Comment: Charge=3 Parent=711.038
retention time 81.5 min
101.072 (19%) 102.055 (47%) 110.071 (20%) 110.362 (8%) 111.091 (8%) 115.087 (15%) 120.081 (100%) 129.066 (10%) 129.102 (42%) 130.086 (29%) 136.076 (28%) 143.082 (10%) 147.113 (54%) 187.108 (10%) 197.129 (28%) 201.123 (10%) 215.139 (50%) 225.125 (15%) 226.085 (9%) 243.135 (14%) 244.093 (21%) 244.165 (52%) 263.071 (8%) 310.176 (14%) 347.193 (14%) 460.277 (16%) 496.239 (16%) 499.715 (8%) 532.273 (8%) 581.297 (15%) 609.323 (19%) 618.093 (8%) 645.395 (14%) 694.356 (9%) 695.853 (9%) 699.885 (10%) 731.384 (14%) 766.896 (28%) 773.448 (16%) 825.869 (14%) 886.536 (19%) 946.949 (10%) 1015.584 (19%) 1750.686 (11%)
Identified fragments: 147.11 is y(1)+, 215.14 is a(2)+, 102.06 is a(1)+, 129.10 is y(1)-H2O+, 130.09 is y(1)-NH3+, 766.90 is y(13)++, 244.09 is int. EN, 101.07 is Imm-Q, 886.54 is y(7)+, 1015.58 is y(8)+, 773.45 is y(6)+, 460.28 is y(4)+, 581.30 is b(5)-H2O+, 225.13 is b(2)-H2O+, 115.09 is int. AA-CO, 347.19 is y(3)+, 243.14 is b(2)+, 645.40 is y(5)+, 731.38 is y(12)++, 143.08 is int. AA, 226.09 is int. EN-H2O, 263.07 is int. M[+15.9949]D
Candidates, best first:
* ELENLAAM[+15.9949]DLELQK[+57.0215]IAEK [0.90]
PTMs: oxidation on M8 and carbamidomethylation on K14 | Formula: C91H155N23O33S | Matched intensity: 54% | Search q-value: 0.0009 | Taxon: Homo sapiens | Precursor neutral mass: 2130.092 Da | Residues whose order the peaks leave open: E1-L2, E3-L5, A7-L10, A16-E17

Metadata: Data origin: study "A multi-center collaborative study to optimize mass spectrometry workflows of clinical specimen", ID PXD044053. This sample is of Homo sapiens origin. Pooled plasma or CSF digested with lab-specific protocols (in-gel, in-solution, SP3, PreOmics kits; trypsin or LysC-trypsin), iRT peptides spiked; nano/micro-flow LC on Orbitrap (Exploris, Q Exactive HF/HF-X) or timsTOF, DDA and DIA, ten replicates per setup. Peptides were generated by digestion with trypsin. Fragment ions were generated by HCD.